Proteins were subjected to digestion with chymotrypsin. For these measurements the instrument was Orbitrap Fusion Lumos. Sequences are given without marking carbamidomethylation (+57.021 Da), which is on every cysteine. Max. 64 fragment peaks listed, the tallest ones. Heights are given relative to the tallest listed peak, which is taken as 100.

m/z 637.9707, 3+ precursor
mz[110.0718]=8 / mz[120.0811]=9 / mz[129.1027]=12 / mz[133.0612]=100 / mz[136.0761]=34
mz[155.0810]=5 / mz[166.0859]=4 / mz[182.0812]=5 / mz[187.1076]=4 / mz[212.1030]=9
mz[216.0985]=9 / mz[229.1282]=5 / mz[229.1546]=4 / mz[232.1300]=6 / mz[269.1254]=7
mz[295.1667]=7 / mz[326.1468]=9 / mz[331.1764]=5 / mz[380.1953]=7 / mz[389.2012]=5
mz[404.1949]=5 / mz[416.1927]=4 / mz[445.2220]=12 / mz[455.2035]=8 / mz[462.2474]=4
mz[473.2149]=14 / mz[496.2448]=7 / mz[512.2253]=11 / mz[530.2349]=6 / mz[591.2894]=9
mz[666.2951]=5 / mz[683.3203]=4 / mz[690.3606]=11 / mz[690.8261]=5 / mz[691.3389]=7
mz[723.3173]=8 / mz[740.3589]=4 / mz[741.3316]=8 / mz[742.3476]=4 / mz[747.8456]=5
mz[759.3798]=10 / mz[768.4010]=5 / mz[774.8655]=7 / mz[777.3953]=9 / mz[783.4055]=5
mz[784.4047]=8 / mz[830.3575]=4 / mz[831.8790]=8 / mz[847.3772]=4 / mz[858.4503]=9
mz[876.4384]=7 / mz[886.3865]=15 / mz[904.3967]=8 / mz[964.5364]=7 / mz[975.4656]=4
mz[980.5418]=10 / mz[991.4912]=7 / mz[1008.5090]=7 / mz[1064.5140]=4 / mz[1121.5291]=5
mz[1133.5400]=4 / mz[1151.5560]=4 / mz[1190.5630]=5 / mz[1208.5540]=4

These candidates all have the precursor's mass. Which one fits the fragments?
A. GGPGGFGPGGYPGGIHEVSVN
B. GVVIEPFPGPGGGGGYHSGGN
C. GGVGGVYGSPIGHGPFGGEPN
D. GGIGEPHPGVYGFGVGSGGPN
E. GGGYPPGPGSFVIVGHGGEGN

A, i.e. GGPGGFGPGGYPGGIHEVSVN. Counting the matched b and y ions gives 12 for A, 1 for B, 1 for C, 3 for D and 3 for E.

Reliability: 0.99
Fragment annotation: 133.0612 (y1+ +N), 232.1300 (y2+ +V), 1008.5090 (y10+), 212.1030 (b3+ +GGP), 269.1254 (b4+ +G), 326.1468 (b5+ +G), 473.2149 (b6+ +F), 530.2349 (b7+ +G), 741.3316 (b10+ +PGG), 904.3967 (b11+ +Y), 683.3203 (b16++), 747.8456 (b17++ +E), 991.4912 (y10-NH3+), 496.2448 (y10-NH3++), 455.2035 (b6-H2O+), 512.2253 (b7-H2O+), 666.2951 (b9-H2O+), 723.3173 (b10-H2O+), 886.3865 (b11-H2O+), 831.8790 (b19-H2O++), 445.2220 (a6+), 155.0810 (GP internal), 187.1076 (VS internal), 380.1953 (IHE internal), 416.1927 (PGGFG internal), 462.2474 (PGGIH internal), 591.2894 (PGGIHE internal), 110.0718 (immonium H), 120.0811 (immonium F), 136.0761 (immonium Y)